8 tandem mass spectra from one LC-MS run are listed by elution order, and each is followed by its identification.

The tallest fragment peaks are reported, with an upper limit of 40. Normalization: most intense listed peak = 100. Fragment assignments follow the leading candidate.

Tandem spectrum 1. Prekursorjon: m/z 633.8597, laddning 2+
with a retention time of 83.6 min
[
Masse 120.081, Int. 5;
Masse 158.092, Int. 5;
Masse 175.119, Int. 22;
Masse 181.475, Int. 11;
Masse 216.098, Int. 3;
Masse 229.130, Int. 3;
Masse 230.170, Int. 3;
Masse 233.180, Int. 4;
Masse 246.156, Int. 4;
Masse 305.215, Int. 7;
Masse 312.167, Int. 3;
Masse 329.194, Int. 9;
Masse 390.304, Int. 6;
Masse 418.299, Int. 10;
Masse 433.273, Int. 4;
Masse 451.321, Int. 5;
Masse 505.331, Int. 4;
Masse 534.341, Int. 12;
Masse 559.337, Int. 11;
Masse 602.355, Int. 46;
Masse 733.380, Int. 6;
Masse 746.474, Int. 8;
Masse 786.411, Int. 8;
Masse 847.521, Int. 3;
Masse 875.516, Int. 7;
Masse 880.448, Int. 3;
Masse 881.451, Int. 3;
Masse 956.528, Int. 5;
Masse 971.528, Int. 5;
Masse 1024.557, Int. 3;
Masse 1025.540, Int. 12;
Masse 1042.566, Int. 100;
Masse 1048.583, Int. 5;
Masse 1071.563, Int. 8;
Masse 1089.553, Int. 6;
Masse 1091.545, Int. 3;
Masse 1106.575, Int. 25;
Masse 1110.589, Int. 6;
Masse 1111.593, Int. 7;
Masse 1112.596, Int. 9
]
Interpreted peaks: 175.119 [y1] | 534.341 [y4] | 433.273 [b1] | 733.380 [b4] | 880.448 [b5] | 158.092 [y1-NH3] | 120.081 [imm. F] | 305.215 [tag ion]
Suggested sequence: [TMTpro]-QQGDFLVR (confidence 0.90)
Intensity explained: 15%
Protein match: Tyrosine-protein kinase Fer (Fer, P70451)
Position in protein: 477-484
Taxon: Mus musculus
Residues whose order the peaks leave open: Q2-D4, L6-V7

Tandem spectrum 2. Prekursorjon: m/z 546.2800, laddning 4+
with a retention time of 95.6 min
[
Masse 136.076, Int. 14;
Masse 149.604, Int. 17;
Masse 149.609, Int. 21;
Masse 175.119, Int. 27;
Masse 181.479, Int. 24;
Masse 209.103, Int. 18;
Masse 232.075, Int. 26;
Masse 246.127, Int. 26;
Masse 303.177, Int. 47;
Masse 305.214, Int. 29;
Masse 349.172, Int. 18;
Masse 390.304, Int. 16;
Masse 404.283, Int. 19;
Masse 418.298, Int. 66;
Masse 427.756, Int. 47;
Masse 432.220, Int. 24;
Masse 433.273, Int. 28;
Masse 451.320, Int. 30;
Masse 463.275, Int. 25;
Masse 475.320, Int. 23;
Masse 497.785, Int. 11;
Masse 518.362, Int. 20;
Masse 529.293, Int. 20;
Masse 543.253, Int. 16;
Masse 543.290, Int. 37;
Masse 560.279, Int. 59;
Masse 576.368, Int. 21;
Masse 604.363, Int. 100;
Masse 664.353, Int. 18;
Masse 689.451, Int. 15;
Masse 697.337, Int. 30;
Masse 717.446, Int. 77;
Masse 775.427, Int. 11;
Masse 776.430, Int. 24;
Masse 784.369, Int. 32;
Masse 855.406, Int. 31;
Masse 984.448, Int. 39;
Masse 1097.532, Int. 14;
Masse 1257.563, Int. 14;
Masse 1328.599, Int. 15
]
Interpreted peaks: 175.119 [y1] | 303.177 [y2] | 432.220 [y3] | 560.279 [y4] | 697.337 [y5] | 349.172 [y5++] | 784.369 [y6] | 855.406 [y7] | 984.448 [y8] | 1097.532 [y9] | 1257.563 [y10] | 1328.599 [y11] | 418.298 [b1] | 475.320 [b2] | 604.363 [b3] | 717.446 [b4] | 427.756 [b5++] | 463.275 [b6++] | 543.290 [b7++] | 664.353 [b9++] | 543.253 [y4-NH3] | 390.304 [a1] | 576.368 [a3] | 689.451 [a4] | 209.103 [int(HA)] | 232.075 [int(AC[Carbamidomethyl])] | 305.214 [tag ion]
Suggested sequence: [TMTpro]-IGELHAC[Carbamidomethyl]IEASHQEQR (confidence 0.99)
Intensity explained: 77%
Protein match: Nuclear mitotic apparatus protein 1 (Numa1, E9Q7G0)
Position in protein: 646-661
Taxon: Mus musculus
Residues whose order the peaks leave open: none

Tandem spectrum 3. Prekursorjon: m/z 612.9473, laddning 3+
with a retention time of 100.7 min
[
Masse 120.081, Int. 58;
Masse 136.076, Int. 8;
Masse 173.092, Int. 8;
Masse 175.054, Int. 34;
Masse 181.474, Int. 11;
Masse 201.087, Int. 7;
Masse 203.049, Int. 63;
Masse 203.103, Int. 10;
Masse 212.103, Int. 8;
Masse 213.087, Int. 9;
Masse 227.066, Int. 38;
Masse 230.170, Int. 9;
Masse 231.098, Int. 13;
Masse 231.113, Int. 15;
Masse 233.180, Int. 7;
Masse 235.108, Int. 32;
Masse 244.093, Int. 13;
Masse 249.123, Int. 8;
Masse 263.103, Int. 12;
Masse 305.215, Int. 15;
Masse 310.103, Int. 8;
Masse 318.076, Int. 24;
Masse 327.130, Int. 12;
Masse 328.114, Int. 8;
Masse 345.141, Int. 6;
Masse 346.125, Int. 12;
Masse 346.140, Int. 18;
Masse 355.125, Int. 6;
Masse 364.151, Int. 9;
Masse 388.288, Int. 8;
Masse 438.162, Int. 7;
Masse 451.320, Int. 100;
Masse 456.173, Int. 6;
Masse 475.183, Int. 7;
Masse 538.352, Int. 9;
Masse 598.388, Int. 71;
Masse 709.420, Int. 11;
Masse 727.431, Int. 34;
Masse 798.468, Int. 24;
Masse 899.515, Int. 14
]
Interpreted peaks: 451.320 [y1] | 598.388 [y2] | 727.431 [y3] | 798.468 [y4] | 899.515 [y5] | 203.049 [b1] | 318.076 [b2] | 709.420 [y3-H2O] | 175.054 [a1] | 173.092 [int(TA)] | 201.087 [int(AE)] | 203.103 [int(TE-CO)] | 213.087 [int(TE-H2O)] | 231.098 [int(TE)] | 231.113 [int(FT-H2O)] | 235.108 [int(DF-CO)] | 244.093 [int(DQ)] | 249.123 [int(FT)] | 263.103 [int(DF)] | 327.130 [int(DQT-H2O)] | 328.114 [int(TED-H2O)] | 345.141 [int(DQT)] | 346.125 [int(TED)] | 346.140 [int(DFT-H2O)] | 364.151 [int(DFT)] | 120.081 [imm. F] | 305.215 [tag ion]
Suggested sequence: [Acetyl]-C[Carbamidomethyl]DFTEDQTAEFK[TMTpro] (confidence 0.99)
Intensity explained: 83%
Residues whose order the peaks leave open: F3-Q7

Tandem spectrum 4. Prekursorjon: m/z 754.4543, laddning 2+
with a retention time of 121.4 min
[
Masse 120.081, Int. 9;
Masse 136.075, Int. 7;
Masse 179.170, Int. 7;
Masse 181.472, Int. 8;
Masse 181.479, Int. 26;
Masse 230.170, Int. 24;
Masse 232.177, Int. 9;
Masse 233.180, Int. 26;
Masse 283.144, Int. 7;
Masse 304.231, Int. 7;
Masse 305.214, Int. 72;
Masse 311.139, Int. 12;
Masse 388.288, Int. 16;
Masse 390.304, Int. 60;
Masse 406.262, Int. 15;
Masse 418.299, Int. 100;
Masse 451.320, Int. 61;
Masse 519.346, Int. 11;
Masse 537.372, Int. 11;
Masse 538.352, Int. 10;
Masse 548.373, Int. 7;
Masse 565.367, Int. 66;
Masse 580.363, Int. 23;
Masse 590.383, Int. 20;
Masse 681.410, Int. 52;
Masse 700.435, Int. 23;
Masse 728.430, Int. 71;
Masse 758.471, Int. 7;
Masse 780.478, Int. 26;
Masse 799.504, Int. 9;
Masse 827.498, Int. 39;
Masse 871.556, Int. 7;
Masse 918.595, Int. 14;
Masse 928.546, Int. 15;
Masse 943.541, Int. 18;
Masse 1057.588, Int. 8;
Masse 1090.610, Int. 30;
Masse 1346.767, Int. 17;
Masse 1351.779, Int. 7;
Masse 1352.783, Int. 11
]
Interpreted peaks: 451.320 [y1] | 580.363 [y2] | 681.410 [y3] | 780.478 [y4] | 943.541 [y5] | 1090.610 [y6] | 418.299 [b1] | 565.367 [b2] | 728.430 [b3] | 827.498 [b4] | 928.546 [b5] | 1057.588 [b6] | 390.304 [a1] | 537.372 [a2] | 700.435 [a3] | 799.504 [a4] | 283.144 [int(FY-CO)] | 311.139 [int(FY)] | 120.081 [imm. F] | 136.075 [imm. Y] | 305.214 [tag ion]
Suggested sequence: [TMTpro]-IFYVTEK[TMTpro] (confidence 0.99)
Intensity explained: 74%
Residues whose order the peaks leave open: none

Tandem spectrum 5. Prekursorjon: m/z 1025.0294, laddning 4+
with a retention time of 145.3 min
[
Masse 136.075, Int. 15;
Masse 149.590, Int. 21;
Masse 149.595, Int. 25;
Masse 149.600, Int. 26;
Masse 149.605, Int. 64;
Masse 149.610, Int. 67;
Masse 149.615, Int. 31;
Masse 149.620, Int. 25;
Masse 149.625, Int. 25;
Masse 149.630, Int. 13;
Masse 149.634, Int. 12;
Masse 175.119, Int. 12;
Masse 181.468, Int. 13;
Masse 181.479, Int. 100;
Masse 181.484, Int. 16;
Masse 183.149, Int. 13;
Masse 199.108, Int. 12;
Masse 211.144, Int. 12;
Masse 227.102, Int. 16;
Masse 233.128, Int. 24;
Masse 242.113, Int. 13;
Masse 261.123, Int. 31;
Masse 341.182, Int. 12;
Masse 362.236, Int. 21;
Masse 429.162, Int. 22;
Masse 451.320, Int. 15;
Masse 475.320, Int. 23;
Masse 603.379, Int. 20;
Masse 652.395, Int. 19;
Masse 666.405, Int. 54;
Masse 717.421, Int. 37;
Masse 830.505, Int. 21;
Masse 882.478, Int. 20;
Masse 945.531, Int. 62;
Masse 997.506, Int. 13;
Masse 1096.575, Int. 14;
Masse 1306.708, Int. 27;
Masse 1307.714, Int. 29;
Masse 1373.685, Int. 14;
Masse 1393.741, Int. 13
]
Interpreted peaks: 175.119 [y1] | 666.405 [y5] | 882.478 [y7] | 997.506 [y8] | 1096.575 [y9] | 1306.708 [y11] | 1393.741 [y12] | 362.236 [b1] | 475.320 [b2] | 603.379 [b3] | 717.421 [b4] | 830.505 [b5] | 945.531 [b6] | 1373.685 [b10] | 242.113 [int(PGS)] | 341.182 [int(PGSV)] | 429.162 [int(DPES)] | 136.075 [imm. Y] | 1307.714 [y11 M+1]
Suggested sequence: [TMTpro]-GIQNIDPESDPYVTPGSVLGGTTTSPIVDTDHQLLR (confidence 0.90)
Intensity explained: 43%
Protein match: Trinucleotide repeat-containing gene 6B protein (Tnrc6b, Q8BKI2)
Position in protein: 1465-1500
Taxon: Mus musculus
Residues whose order the peaks leave open: P7-D10, P11-T24, P26-I27, T30-D31, H32-L35

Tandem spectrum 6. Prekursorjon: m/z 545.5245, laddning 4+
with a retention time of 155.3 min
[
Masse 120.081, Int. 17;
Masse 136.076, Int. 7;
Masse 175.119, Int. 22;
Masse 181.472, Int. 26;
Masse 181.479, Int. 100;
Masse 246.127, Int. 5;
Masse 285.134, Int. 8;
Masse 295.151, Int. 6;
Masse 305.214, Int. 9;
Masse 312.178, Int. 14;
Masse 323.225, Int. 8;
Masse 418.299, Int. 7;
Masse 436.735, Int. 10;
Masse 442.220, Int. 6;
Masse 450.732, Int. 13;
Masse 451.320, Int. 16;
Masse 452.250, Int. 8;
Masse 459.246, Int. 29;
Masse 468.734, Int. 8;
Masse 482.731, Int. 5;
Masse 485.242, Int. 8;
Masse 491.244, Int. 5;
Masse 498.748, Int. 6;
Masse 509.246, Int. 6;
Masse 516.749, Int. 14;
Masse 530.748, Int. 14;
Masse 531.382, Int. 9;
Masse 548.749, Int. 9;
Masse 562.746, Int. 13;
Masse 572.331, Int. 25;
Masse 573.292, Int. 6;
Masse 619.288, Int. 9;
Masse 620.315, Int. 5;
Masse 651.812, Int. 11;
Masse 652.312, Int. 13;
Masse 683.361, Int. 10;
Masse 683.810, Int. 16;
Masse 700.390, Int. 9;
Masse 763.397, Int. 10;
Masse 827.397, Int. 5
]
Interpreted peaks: 175.119 [y1] | 312.178 [y2] | 459.246 [y3] | 572.331 [y4] | 700.390 [y5] | 452.250 [b1] | 827.397 [b4] | 482.731 [b5++] | 562.746 [b6++] | 619.288 [b7++] | 683.810 [b8++] | 295.151 [y2-NH3] | 442.220 [y3-NH3] | 683.361 [y5-NH3] | 763.397 [b4-CH4SO] | 120.081 [imm. F] | 305.214 [tag ion]
Suggested sequence: [TMTpro]-M[Oxidation]M[Oxidation]LDHC[Carbamidomethyl]LELQLFHR (confidence 0.99)
Intensity explained: 40%
Protein match: Spectrin alpha chain, non-erythrocytic 1 (Sptan1, P16546)
Position in protein: 1439-1452
Taxon: Mus musculus
Residues whose order the peaks leave open: M2-D4

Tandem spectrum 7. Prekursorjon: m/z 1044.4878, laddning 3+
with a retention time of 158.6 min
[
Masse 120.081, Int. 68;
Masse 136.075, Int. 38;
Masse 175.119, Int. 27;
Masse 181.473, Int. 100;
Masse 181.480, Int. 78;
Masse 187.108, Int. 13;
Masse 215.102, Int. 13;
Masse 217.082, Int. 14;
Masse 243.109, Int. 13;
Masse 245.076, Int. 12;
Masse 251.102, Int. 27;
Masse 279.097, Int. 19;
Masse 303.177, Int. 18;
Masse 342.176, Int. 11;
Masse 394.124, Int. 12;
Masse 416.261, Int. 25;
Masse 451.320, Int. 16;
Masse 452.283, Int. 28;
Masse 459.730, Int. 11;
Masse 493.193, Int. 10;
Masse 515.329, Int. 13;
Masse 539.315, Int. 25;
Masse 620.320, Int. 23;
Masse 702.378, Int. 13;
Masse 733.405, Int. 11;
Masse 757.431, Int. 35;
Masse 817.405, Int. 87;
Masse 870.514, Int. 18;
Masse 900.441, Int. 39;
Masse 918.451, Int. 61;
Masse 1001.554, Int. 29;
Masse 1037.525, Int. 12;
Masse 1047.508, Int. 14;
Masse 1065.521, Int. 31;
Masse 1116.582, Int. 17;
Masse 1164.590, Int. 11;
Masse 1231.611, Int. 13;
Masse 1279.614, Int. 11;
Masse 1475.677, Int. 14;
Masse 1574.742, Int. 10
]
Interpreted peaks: 175.119 [y1] | 303.177 [y2] | 416.261 [y3] | 515.329 [y4] | 757.431 [y6] | 870.514 [y7] | 1001.554 [y8] | 1116.582 [y9] | 1231.611 [y10] | 1475.677 [y12] | 1574.742 [y13] | 452.283 [b1] | 539.315 [b2] | 702.378 [b3] | 817.405 [b4] | 918.451 [b5] | 1065.521 [b6] | 1164.590 [b7] | 1279.614 [b8] | 900.441 [b5-H2O] | 1047.508 [b6-H2O] | 1037.525 [a6] | 187.108 [int(VD-CO)] | 215.102 [int(VD)] | 217.082 [int(DT)] | 243.109 [int(NQ)] | 245.076 [int(DE)] | 251.102 [int(SY)] | 279.097 [int(YD)] | 342.176 [int(NQV)] | 394.124 [int(DYD)] | 493.193 [int(VDYD)] | 120.081 [imm. F] | 136.075 [imm. Y]
Suggested sequence: [TMTpro]-FSYDTFVDYDVDEDDMINQVLQR (confidence 0.99)
Intensity explained: 77%
Protein match: E3 ubiquitin-protein ligase RNF114 (Rnf114, Q9ET26)
Position in protein: 202-224
Taxon: Mus musculus
Residues whose order the peaks leave open: Y9-D10, D12-E13, N18-Q19

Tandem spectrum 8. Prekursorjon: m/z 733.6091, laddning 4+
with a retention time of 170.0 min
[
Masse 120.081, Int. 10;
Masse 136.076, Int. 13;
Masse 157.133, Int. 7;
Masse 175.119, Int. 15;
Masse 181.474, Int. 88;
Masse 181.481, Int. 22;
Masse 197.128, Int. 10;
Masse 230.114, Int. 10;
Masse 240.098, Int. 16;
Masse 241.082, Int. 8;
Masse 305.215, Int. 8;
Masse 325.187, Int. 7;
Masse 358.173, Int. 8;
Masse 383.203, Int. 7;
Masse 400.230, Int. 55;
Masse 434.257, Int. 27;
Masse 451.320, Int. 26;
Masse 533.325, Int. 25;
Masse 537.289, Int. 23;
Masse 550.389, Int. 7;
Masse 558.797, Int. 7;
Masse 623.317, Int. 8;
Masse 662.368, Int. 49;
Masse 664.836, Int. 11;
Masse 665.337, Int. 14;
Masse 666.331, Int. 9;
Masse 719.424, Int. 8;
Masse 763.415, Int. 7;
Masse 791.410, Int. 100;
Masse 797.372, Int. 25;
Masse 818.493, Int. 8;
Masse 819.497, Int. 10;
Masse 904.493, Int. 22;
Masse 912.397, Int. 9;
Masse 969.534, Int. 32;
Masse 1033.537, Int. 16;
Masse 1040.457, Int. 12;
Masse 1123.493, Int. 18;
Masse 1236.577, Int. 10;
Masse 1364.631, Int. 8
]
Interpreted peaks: 175.119 [y1] | 400.230 [y3] | 537.289 [y4] | 666.331 [y5] | 797.372 [y6] | 912.397 [y7] | 1040.457 [y8] | 434.257 [b1] | 533.325 [b2] | 662.368 [b3] | 791.410 [b4] | 904.493 [b5] | 1033.537 [b6] | 383.203 [y3-NH3] | 1123.493 [y9-CH4SO] | 1236.577 [y10-CH4SO] | 1364.631 [y11-CH4SO] | 763.415 [a4] | 230.114 [int(TQ)] | 358.173 [int(TQQ)] | 305.215 [tag ion]
Suggested sequence: [TMTpro]-EVEELEQLTQQLM[Oxidation]QDMEHPQR (confidence 0.99)
Intensity explained: 60%
Residues whose order the peaks leave open: Q7-M13, P19-Q20

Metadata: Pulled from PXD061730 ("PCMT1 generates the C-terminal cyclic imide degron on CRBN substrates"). Species in the dataset: Homo sapiens and Mus musculus. The sample: run type: fraction series; material: hippocampus; tmt channels: wild type and Crbn knockout mice (4 each); fraction: 4. The protease used was trypsin. Tandem mass spectra were obtained on Orbitrap Eclipse by means of HCD fragmentation.